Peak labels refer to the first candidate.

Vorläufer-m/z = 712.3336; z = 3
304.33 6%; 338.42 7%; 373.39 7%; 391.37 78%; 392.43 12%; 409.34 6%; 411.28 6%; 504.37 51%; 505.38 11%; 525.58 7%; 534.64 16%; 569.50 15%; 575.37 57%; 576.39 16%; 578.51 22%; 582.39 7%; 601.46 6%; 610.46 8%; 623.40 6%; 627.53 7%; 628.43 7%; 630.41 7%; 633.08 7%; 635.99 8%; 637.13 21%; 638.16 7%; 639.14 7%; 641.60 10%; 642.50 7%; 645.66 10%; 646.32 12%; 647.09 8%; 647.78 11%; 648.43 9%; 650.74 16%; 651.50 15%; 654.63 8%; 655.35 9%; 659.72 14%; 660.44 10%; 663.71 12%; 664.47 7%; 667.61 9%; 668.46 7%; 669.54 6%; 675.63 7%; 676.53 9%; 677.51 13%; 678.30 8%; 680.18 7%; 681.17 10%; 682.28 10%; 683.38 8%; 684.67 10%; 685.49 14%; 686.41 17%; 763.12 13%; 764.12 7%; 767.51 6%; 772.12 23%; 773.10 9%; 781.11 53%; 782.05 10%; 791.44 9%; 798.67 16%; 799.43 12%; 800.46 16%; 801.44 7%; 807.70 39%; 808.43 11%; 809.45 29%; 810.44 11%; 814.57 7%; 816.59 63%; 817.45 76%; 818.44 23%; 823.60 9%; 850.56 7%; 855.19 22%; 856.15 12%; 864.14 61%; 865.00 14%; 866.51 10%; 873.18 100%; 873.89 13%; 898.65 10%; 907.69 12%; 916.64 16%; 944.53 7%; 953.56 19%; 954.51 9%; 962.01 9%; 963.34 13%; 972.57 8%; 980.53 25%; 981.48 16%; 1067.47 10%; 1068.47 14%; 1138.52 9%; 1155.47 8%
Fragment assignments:
- 304.33: y2+
- 391.37: y3+
- 392.43: y3+ isotope
- 409.34: y7++
- 504.37: y4+
- 505.38: y4+ isotope
- 569.50: b12-H2O++
- 575.37: y5+
- 576.39: y5+ isotope
- 578.51: b12++
- 623.40: b6+
- 686.41: y6-NH3+
- 781.11: b15++
- 791.44: b8-H2O+
- 800.46: y7-NH3+
- 801.44: y7-NH3+ isotope
- 807.70: b16-H2O++
- 809.45: b8+
- 810.44: b8+ isotope
- 814.57: y15++
- 816.59: b16++
- 817.45: y7+
- 818.44: y7+ isotope
- 864.14: b17-H2O++
- 866.51: b9+
- 873.18: b17++
- 916.64: b18++
- 953.56: b10+
- 954.51: b10+ isotope
- 962.01: y18++
- 980.53: y8+
- 981.48: y8+ isotope
- 1067.47: y9+
- 1068.47: b11+
- 1155.47: b12+
Sequences that fit:
1) VIGHTDSVGSDSYNQALSER (confidence 99%)
Mods: none
Chemical formula: C88H139N27O35
Explained intensity: 58%
Backbone bonds with an ion: 13 of 19
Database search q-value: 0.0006
From protein: OmpA family protein (PP_1122, Q88NT2)
Residues: 195-214
Organism: Pseudomonas putida
Precursor neutral mass: 2133.979 Da

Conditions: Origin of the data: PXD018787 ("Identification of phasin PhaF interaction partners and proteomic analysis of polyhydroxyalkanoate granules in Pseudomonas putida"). Organism: Pseudomonas putida KT2440. Recorded for this sample: strain: KT2440; material: PHA granules; medium: M63 nitrogen-limited minimal medium with 15 mM sodium octanoate; time: 24 hours; extract: sucrose gradient granule isolation. The digestion used trypsin. Spectra from LTQ Orbitrap Velos, fragmentation method CID. Fragments were measured at unit resolution, so match them within 0.5 m/z.